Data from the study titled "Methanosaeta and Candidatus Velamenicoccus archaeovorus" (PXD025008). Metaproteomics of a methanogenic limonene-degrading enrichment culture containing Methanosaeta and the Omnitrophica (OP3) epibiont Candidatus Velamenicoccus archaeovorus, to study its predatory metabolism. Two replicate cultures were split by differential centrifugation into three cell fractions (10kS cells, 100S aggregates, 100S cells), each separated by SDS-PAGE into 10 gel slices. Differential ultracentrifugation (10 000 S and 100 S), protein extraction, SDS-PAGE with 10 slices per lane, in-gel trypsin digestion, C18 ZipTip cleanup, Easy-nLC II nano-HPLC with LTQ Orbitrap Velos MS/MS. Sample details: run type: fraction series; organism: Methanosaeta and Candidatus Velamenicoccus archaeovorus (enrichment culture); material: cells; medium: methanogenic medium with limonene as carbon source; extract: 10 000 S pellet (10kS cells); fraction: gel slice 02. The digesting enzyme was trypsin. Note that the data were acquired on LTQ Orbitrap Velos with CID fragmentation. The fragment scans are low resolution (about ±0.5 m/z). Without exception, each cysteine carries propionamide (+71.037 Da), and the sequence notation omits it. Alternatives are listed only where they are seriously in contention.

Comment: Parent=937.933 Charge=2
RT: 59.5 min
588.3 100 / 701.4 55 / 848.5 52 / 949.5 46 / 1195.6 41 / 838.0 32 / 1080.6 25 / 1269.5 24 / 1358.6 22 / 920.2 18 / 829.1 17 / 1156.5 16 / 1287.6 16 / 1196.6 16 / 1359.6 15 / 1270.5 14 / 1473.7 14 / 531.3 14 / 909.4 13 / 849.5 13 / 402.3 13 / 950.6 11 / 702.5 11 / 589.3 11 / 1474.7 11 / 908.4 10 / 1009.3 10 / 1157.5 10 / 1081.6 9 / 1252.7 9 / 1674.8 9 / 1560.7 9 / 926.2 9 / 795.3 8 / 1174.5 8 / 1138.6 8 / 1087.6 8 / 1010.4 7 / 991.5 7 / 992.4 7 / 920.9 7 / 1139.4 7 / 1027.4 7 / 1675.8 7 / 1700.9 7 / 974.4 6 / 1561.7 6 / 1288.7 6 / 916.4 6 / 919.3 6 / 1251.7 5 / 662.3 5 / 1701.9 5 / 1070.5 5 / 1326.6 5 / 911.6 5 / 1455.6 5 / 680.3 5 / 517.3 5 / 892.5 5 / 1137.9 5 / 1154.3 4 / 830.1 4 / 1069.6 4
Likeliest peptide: TVNSDYDMTFLGENIR
Match probability: 0.99
Close rivals: none in contention
Modifications: none
Theoretical neutral mass: 1873.8516 Da
Matched intensity: 83%
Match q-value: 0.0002
Residues whose order the peaks leave open: T1-V2, E13-I15
Assignments:
588.3 100 (y5) / 701.4 55 (y6) / 848.5 52 (y7) / 949.5 46 (y8) / 1195.6 41 (y10) / 838.0 32 (y14++) / 1080.6 25 (y9) / 1269.5 24 (b11-H2O) / 1358.6 22 (y11) / 920.2 18 (n/a) / 829.1 17 (y14-H2O++) / 1156.5 16 (b10-H2O) / 1287.6 16 (b11) / 1196.6 16 (y10 isotope) / 1359.6 15 (y11 isotope) / 1270.5 14 (n/a) / 1473.7 14 (y12) / 531.3 14 (y4) / 909.4 13 (b8-NH3) / 849.5 13 (y7 isotope) / 402.3 13 (y3 or b4) / 950.6 11 (y8 isotope) / 702.5 11 (y6 isotope) / 589.3 11 (y5 isotope) / 1474.7 11 (y12 isotope) / 908.4 10 (b8-H2O) / 1009.3 10 (b9-H2O) / 1157.5 10 (b10-H2O isotope) / 1081.6 9 (y9 isotope) / 1252.7 9 (n/a) / 1674.8 9 (y14) / 1560.7 9 (y13) / 926.2 9 (b8) / 795.3 8 (b7) / 1174.5 8 (b10) / 1138.6 8 (n/a) / 1087.6 8 (n/a) / 1010.4 7 (n/a) / 991.5 7 (n/a) / 992.4 7 (n/a) / 920.9 7 (n/a) / 1139.4 7 (n/a) / 1027.4 7 (b9) / 1675.8 7 (y14 isotope) / 1700.9 7 (b15) / 974.4 6 (n/a) / 1561.7 6 (y13 isotope) / 1288.7 6 (b11 isotope) / 916.4 6 (n/a) / 919.3 6 (n/a) / 1251.7 5 (n/a) / 662.3 5 (b6-H2O) / 1701.9 5 (b15 isotope) / 1070.5 5 (n/a) / 1326.6 5 (b12-H2O) / 911.6 5 (n/a) / 1455.6 5 (n/a) / 680.3 5 (b6) / 517.3 5 (b5) / 892.5 5 (n/a) / 1137.9 5 (n/a) / 1154.3 4 (n/a) / 830.1 4 (n/a) / 1069.6 4 (n/a)